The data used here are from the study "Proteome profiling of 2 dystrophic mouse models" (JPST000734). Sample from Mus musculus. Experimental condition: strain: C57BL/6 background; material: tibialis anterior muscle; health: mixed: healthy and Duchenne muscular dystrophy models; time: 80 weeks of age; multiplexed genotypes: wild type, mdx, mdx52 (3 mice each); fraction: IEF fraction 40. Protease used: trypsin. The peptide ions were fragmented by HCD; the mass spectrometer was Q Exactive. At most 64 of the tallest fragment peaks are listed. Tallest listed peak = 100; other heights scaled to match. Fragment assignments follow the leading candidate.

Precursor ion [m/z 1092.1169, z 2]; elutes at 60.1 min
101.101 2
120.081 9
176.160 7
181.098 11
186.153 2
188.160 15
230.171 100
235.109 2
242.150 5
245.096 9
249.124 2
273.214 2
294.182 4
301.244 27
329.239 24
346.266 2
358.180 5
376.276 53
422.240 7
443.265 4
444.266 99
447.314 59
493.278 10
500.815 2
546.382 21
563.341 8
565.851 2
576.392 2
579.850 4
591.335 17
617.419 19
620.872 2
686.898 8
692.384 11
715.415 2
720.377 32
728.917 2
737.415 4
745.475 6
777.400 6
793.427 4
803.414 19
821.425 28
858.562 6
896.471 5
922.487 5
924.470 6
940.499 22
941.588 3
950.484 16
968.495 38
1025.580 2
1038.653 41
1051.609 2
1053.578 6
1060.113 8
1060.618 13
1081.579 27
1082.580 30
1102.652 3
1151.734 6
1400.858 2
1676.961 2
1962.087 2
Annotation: {"376.276": "y_1", "447.314": "y_2", "546.382": "y_3", "617.419": "y_4", "745.475": "y_5", "858.562": "y_6", "1102.652": "y_8", "329.239": "b_1", "444.266": "b_2", "591.335": "b_3", "720.377": "b_4", "821.425": "b_5", "968.495": "b_6", "1081.579": "b_7", "1038.653": "y_8-CH4SO", "1151.734": "y_9-CH4SO", "803.414": "b_5-H2O", "950.484": "b_6-H2O", "301.244": "a_1", "563.341": "a_3", "692.384": "a_4", "793.427": "a_5", "940.499": "a_6", "1053.578": "a_7", "1060.113": "precursor-CH4SO++", "242.150": "LQ internal", "245.096": "PM[+15.9949] internal", "249.124": "TF internal", "358.180": "LPM[+15.9949] internal", "120.081": "immonium F", "230.171": "whole tag", "1060.618": "precursor-CH4SO++ M+1", "1082.580": "b_7 M+1"}
Candidates:
1. [+229.1629]-VDFETFLPM[+15.9949]LQAVAK[+229.1629]: 99%
Modified residues: a TMT 6/10/11-plex tag on the N-terminus, oxidation on M9 and a TMT 6/10/11-plex tag on K15; Formula: C96[13C]8H165N19[15N]2O27S; Bonds covered: 13 of 14; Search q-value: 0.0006; Taxon: Mus musculus